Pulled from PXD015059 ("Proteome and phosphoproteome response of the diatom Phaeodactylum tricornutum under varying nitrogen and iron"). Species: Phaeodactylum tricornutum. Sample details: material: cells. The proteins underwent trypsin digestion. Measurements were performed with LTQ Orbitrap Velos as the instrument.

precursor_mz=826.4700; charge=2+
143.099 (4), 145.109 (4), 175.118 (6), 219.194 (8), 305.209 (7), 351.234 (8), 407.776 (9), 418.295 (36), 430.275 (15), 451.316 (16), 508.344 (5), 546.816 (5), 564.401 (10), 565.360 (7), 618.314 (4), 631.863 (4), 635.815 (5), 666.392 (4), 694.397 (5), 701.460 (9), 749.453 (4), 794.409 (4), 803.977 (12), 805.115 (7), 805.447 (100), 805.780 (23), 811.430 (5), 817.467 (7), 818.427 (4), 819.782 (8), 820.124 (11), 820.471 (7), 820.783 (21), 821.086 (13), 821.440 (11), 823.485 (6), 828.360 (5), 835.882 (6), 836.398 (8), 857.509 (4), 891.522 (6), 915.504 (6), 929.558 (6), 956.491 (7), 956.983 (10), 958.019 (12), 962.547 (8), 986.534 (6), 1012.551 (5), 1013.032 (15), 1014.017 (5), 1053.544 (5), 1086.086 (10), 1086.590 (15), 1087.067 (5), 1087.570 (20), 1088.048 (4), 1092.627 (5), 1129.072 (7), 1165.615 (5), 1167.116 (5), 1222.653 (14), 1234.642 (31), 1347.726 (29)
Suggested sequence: [iTRAQ8plex]-LFTAQEIDALAR
Match probability: 0.99
Matched intensity: 23% | Bonds covered: 6 of 11 | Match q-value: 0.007 | Source protein: Uncharacterized protein (PTTT1_LOCUS49516, A0A8J9X9N3) | Species: Phaeodactylum tricornutum | Observed mass: 1650.925 Da
Peak assignments:
* 175.118 = y1
* 430.275 = y4
* 915.504 = y8
* 986.534 = y9
* 1087.570 = y10
* 1234.642 = y11
* 418.295 = b1
* 565.360 = b2
* 1222.653 = b8
* 817.467 = precursor-H2O^2
* 305.209 = tag ion